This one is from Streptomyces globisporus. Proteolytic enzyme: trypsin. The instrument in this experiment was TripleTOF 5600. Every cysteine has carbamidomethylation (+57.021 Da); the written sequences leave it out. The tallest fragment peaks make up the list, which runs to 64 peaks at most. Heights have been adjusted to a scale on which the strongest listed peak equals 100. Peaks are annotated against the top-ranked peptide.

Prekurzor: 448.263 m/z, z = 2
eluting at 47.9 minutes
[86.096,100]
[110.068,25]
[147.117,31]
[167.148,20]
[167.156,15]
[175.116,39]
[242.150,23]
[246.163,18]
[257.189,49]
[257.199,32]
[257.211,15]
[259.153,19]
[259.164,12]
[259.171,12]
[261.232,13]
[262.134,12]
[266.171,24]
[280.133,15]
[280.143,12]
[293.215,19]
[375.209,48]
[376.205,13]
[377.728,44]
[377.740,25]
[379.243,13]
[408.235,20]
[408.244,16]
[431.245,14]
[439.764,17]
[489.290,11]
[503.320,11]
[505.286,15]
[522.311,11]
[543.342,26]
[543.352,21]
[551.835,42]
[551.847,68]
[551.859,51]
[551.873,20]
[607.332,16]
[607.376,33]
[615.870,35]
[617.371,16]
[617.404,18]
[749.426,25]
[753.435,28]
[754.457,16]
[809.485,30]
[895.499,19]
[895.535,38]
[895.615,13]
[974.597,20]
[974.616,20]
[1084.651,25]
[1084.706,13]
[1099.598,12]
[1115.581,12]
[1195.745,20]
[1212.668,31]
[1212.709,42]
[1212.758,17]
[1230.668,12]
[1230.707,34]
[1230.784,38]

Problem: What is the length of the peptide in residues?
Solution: Peptide length = 8 residues.

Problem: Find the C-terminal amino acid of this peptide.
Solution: Lysine (K).

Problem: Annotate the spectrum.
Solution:
86.096 → immonium L/I
262.134 → b3-H2O
280.143 → b3
375.209 → y3
408.235 → b4
503.320 → b5-H2O
749.426 → b7
753.435 → y6

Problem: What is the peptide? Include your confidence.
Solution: AAHKLPMK
Assignment confidence: strong, 95%

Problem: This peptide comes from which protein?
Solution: Large ribosomal subunit protein uL16 (rplP, A0A2U8NMH0), residues 121 to 128.

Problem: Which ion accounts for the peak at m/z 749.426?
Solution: The ion b7 accounts for m/z 749.426: the first 7 residues (AAHKLPM), charge 1+.